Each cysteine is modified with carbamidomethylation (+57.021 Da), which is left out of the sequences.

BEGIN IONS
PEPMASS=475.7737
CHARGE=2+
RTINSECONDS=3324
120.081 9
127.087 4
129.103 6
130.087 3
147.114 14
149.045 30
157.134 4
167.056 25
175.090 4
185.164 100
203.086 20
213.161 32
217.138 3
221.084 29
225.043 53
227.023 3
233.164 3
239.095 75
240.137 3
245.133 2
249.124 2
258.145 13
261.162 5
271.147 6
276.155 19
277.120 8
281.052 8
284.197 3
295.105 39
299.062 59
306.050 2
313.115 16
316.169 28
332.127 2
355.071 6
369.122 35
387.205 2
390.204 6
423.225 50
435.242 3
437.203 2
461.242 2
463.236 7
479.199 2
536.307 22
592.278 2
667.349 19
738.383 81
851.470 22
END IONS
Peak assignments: immonium F (120.081), y1-H2O (129.103), y1-NH3 (130.087), y1 (147.114), internal AM-CO (175.090), a2 (185.164), internal AM (203.086), b2 (213.161), internal MI-CO (217.138), internal IF-CO (233.164), internal MI (245.133), internal FE-CO (249.124), y2-H2O (258.145), internal IF (261.162), y2 (276.155), internal FE (277.120), b3 (284.197), internal LAM (316.169), internal IFE (390.204), y3 (423.225), internal AMIF (463.236), y4 (536.307), y5 (667.349), y6 (738.383), y7 (851.470)
Leading candidate: VLAMIFEK (secure, 99%)
Modified residues: none
Formula: C45H75N9O11S
Error: +2.3 ppm
Bond coverage: 7 of 7
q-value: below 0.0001
From protein: Ornithine carbamoyltransferase (argF, Q57F56)
Location: 48-55
Taxon: Brucella abortus
Neutral mass: 949.533 Da
Order not shown by the fragments: none

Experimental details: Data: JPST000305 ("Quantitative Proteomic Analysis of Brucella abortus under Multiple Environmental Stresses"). Species of origin: Brucella abortus. Sample conditions: strain: 104-M; material: cells. Digest: trypsin. Instrument of acquisition: Q Exactive.